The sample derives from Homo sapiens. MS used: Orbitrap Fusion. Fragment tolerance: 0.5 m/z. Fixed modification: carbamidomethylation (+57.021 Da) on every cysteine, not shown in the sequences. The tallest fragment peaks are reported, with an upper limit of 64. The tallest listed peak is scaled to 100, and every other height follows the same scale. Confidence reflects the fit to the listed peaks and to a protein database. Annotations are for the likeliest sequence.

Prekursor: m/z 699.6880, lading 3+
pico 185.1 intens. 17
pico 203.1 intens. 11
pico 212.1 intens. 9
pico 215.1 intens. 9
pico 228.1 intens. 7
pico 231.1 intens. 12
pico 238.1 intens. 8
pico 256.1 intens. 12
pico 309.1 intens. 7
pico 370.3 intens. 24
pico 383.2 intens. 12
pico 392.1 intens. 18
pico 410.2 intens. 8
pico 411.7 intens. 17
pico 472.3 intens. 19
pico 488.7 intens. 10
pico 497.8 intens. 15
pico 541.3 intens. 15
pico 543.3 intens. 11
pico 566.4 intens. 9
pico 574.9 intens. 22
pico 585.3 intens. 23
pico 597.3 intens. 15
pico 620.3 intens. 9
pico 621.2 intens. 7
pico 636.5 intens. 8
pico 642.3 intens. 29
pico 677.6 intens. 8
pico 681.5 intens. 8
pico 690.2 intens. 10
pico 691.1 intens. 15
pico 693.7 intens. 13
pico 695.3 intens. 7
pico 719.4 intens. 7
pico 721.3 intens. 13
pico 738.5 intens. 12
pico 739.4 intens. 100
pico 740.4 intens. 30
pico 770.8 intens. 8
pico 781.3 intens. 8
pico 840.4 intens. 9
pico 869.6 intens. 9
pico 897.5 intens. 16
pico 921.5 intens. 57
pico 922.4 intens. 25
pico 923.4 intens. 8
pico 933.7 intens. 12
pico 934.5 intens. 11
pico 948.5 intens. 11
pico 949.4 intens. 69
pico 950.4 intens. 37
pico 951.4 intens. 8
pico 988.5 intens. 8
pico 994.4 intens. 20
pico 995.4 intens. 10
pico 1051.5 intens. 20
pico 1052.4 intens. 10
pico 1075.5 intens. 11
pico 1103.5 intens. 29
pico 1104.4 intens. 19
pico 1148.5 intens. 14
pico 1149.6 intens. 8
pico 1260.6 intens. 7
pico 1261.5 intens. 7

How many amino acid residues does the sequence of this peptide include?
21 residues.

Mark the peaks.
185.1 = y1 +R(+10.01), 383.2 = y3 +PT, 541.3 = y5 +GT, 642.3 = y6 +T, 739.4 = y7 +P, 370.3 = y7^2, 840.4 = y8 +T, 897.5 = y9 +G, 994.4 = y10 +P, 497.8 = y10^2, 1051.5 = y11 +G, 1148.5 = y12 +P, 574.9 = y12^2, 869.6 = y18^2, 231.1 = b2 +TE, 597.3 = b5 +EAR(+10.01), 781.3 = b7 +PS, 949.4 = b9 +PA, 1103.5 = b11 +PG, 721.3 = y7-H2O, 543.3 = b11-H2O^2, 620.3 = b13-H2O^2, 719.4 = b15-H2O^2, 203.1 = a2, 921.5 = a9, 740.4 = y7 iso1, 950.4 = b9 iso1, 995.4 = y10 iso1, 1052.4 = y11 iso1, 1104.4 = b11 iso1, 1149.6 = y12 iso1

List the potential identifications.
* TEEAR(+10.01)PSPAPGPGTPTGTPTR(+10.01) (99%)

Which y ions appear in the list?
y1, y3, y5, y6, y7, y8, y9, y10, y11, y12 and y18.

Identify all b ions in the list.
b2, b5, b7, b9 and b11.

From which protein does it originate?
TBC1 domain family member 10B (TBC1D10B, Q4KMP7), residues 135 to 155.